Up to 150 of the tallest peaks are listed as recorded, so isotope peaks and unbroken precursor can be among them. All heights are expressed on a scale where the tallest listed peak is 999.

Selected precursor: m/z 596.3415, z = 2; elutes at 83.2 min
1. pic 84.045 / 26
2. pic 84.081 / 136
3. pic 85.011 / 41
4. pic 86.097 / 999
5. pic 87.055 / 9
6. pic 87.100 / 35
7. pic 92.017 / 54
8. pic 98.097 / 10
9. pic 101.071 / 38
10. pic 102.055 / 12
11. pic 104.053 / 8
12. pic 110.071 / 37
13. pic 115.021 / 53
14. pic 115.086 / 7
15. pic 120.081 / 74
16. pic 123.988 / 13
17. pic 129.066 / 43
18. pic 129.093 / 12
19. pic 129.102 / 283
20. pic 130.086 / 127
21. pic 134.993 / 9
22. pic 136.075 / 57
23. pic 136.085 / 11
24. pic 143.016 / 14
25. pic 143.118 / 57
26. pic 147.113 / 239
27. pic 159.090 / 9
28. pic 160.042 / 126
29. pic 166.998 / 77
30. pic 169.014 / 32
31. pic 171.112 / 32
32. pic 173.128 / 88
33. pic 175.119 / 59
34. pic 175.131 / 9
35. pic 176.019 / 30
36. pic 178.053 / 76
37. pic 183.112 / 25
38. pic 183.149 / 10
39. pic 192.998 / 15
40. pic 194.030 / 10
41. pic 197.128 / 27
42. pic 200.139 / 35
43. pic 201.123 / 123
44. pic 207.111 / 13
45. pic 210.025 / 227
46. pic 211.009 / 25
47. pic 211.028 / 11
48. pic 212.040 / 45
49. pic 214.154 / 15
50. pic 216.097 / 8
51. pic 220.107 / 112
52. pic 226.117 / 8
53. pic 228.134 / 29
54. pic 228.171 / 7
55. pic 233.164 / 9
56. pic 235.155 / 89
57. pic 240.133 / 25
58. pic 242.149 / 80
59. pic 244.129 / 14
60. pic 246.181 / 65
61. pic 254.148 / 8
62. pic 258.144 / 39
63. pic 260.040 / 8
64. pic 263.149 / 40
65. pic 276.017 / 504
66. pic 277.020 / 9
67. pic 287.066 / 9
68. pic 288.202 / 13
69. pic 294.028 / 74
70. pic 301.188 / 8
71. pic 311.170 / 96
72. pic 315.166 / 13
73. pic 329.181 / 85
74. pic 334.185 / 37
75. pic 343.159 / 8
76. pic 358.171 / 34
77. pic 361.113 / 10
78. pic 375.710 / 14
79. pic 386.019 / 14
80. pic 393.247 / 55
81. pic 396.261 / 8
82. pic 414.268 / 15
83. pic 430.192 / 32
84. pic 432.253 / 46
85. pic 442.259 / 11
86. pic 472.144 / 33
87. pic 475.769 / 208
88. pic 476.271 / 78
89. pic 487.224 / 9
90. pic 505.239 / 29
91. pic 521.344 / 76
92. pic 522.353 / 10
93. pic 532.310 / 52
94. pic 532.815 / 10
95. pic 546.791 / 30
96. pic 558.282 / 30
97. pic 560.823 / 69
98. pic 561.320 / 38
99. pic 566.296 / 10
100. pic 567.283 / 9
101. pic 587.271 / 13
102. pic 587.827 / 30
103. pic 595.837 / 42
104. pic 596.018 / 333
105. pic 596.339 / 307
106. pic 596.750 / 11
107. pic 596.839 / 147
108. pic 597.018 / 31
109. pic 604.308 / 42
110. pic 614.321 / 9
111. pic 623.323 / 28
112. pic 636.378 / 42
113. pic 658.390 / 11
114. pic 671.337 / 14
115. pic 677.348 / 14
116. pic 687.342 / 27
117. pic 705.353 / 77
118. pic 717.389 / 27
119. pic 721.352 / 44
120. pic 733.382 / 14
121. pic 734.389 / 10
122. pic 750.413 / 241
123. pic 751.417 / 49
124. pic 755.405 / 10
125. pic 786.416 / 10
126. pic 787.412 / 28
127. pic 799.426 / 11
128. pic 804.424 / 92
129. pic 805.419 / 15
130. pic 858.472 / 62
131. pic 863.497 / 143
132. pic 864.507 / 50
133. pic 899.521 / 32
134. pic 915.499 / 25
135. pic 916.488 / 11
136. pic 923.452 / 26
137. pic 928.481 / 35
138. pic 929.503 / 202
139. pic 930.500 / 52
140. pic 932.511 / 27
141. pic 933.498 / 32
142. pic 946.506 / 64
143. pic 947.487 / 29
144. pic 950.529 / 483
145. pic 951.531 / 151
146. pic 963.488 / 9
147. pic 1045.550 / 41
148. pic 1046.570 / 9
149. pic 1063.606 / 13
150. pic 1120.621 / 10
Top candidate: AGISLNDKFVK - confident
Mods: none; Precursor error: +2.1 ppm; Explained intensity: 59%; Cleavages seen: 9 of 10; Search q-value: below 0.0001; Observed mass: 1190.668 Da
Peak assignments: 147.113 [y1+]; 246.181 [y2+]; 393.247 [y3+]; 521.344 [y4+]; 750.413 [y6+]; 375.710 [y6++]; 863.497 [y7+]; 432.253 [y7++]; 950.529 [y8+]; 475.769 [y8++]; 1063.606 [y9+]; 532.310 [y9++]; 560.823 [y10++]; 129.066 [b2+]; 242.149 [b3+]; 329.181 [b4+]; 671.337 [b7+]; 799.426 [b8+]; 946.506 [b9+]; 129.102 [y1-H2O+]; 130.086 [y1-NH3+]; 228.171 [y2-H2O+]; 733.382 [y6-NH3+]; 932.511 [y8-H2O+]; 933.498 [y8-NH3+]; 311.170 [b4-H2O+]; 928.481 [b9-H2O+]; 101.071 [a2+]; 214.154 [a3+]; 301.188 [a4+]; 587.827 [precursor-NH3++]; 596.339 [precursor++]; 143.118 [GI-CO internal]; 171.112 [GI internal]; 173.128 [IS-CO internal]; 183.112 [IS-H2O internal]; 200.139 [LN-CO internal]; 201.123 [IS internal]; 228.134 [LN internal]; 240.133 [GIS-H2O internal]; 244.129 [DK internal]; 258.144 [GIS internal]; 315.166 [SLN internal]; 343.159 [LND internal]; 358.171 [NDK internal]; 430.192 [SLND internal]; 505.239 [NDKF internal]; 84.081 [immonium K-NH3]; 86.097 [immonium L/I]; 87.055 [immonium N]; 120.081 [immonium F]; 87.100 [immonium L/I M+1]; 476.271 [y8++ M+1]; 532.815 [y9++ M+1]; 561.320 [y10++ M+1]; 596.839 [precursor++ M+1]; 734.389 [y6-NH3+ M+1]; 751.417 [y6+ M+1]; 864.507 [y7+ M+1]; 951.531 [y8+ M+1]

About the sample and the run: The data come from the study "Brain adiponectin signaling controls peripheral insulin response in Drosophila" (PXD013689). The sample under study is from Drosophila melanogaster. Anti-Myc µMACS immunoprecipitation from whole larval lysate, SDS elution, trypsin digestion, nanoLC-MS/MS on EASY-nLC 1000 with Q Exactive Plus; Mascot/Proline identification, spectral-count quantification with an edgeR negative-binomial test. Conditions of this sample: material: whole larvae lysate; extract: anti-Myc immunoprecipitation. Digested with trypsin.